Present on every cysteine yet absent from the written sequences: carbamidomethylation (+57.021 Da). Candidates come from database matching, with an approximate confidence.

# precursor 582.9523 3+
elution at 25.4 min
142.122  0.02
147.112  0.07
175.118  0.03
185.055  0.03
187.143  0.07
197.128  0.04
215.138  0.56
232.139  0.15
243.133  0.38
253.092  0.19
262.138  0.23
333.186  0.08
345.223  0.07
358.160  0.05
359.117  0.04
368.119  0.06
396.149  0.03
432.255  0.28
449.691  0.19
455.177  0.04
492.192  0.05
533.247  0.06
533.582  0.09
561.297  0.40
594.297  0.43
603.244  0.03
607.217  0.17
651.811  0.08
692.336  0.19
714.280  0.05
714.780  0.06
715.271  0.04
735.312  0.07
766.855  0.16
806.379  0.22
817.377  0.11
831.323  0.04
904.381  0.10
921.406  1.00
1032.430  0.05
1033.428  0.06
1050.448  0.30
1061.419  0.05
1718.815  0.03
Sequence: ITTEDPANGFRPDTGR
Reliability: high
Competing matches: none
Mods: none | Molecular formula: C73H115N23O27 | Calculated monoisotopic mass: 1745.8333 Da | Error: +1.0 ppm | Matched intensity: 26% | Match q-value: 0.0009 | Observed mass: 1745.835 Da
Fragment matches: 175.118: y1; 187.143: a2; 197.128: b2-H2O; 215.138: b2; 232.139: y2; 333.186: y3; 594.297: y11 2+; 651.811: y12 2+; 766.855: y14 2+; 817.377: y15 2+
Probably co-isolated: IEDNMESIGR [z=2] - 243.133: b2; 345.223: y3; 358.160: b3; 432.255: y4; 561.297: y5; 603.244: b5; 692.336: y6; 806.379: y7; 921.406: y8; 1050.448: y9

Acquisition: Species: Mycolicibacterium smegmatis. Peptides were generated by digestion with trypsin. MS2 spectra: HCD, acquired on Orbitrap Fusion Lumos.